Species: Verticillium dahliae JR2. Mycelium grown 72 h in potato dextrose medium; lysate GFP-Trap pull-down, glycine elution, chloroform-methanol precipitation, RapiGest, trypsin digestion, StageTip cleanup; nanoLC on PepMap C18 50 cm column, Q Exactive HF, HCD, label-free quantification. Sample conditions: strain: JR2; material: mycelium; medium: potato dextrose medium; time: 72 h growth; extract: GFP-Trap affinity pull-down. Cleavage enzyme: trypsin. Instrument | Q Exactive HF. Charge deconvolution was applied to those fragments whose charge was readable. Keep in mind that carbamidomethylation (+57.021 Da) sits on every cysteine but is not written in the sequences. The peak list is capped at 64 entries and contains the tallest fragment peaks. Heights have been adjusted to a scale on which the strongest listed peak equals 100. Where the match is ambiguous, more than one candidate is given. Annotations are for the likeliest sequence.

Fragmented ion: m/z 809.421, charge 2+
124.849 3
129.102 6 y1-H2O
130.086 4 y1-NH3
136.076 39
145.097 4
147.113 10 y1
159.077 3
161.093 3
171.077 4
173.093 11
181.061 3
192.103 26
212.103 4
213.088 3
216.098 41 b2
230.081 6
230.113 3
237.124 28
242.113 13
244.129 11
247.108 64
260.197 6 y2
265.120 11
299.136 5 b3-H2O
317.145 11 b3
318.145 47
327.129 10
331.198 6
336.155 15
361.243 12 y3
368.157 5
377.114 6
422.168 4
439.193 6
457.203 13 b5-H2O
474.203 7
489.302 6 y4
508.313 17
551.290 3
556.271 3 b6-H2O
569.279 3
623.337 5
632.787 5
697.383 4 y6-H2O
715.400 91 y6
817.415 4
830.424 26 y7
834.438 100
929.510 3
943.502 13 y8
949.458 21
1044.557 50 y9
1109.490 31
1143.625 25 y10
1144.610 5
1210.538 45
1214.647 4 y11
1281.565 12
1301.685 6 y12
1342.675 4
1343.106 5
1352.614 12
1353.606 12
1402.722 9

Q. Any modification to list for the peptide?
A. No.

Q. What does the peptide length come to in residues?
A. Residue count: 15.

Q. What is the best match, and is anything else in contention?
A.
1) SQTSAVTIDPEQTLK | very high

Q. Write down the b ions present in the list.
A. b2 and b3.

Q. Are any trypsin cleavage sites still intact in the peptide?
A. No, none.

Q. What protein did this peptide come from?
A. Ribosome biogenesis protein C8F11.04 (BJF96_g3537, A0AA45ANF6), residues 11 to 25 (shared; other genes: 1).